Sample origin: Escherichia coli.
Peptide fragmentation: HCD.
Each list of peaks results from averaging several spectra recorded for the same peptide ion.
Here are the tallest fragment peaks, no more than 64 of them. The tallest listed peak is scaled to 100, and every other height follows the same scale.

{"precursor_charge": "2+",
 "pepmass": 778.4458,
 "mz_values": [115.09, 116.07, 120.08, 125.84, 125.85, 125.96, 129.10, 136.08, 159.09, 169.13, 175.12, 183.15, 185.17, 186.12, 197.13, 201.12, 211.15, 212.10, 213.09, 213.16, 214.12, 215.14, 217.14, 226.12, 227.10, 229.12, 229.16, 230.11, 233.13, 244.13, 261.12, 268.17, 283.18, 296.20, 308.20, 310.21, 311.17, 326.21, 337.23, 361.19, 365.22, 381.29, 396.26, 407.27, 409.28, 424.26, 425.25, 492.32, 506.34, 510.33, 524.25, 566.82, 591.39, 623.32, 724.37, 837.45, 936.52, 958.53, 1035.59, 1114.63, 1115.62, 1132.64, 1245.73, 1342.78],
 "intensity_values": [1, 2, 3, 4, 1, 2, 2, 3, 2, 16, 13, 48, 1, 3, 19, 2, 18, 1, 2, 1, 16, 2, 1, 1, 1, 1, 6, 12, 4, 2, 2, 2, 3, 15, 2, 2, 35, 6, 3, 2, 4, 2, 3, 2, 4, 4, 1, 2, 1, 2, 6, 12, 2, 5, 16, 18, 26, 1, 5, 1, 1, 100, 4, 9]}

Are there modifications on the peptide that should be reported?
Yes, the peptide is modified: carbamylation on the N-terminus.

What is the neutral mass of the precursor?
Evaluating 2 × (m/z − 1.00728) gives 1554.877 Da.

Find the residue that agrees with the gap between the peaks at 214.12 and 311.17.
Between the peaks lies a gap of 97.05, matching proline (P), for which the residue mass is 97.05.

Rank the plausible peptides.
(+43.01)-GLPIPVVITVYADR
Confidence in the match: firm, 99%

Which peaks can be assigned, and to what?
175.12 -> y1+ +R | 361.19 -> y3+ +AD | 524.25 -> y4+ +Y | 623.32 -> y5+ +V | 724.37 -> y6+ +T | 837.45 -> y7+ +I | 936.52 -> y8+ +V | 1035.59 -> y9+ +V | 1132.64 -> y10+ +P | 566.82 -> y10++ | 1245.73 -> y11+ +I | 1342.78 -> y12+ +P | 214.12 -> b2+ +(+43.01)-GL | 311.17 -> b3+ +P | 424.26 -> b4+ +I | 1114.63 -> y10-H2O+ | 1115.62 -> y10-NH3+ | 186.12 -> a2+ | 283.18 -> a3+ | 396.26 -> a4+ | 169.13 -> PV-CO internal | 183.15 -> LP-CO internal | 185.17 -> VI-CO internal | 197.13 -> PV internal | 201.12 -> TV internal | 211.15 -> LP internal | 213.16 -> VI internal | 215.14 -> IT internal | 296.20 -> PVV internal | 308.20 -> PIP internal | 310.21 -> IPV internal | 407.27 -> PIPV internal | 409.28 -> IPVV internal | 506.34 -> PIPVV internal | 510.33 -> PVVIT internal | 136.08 -> immonium Y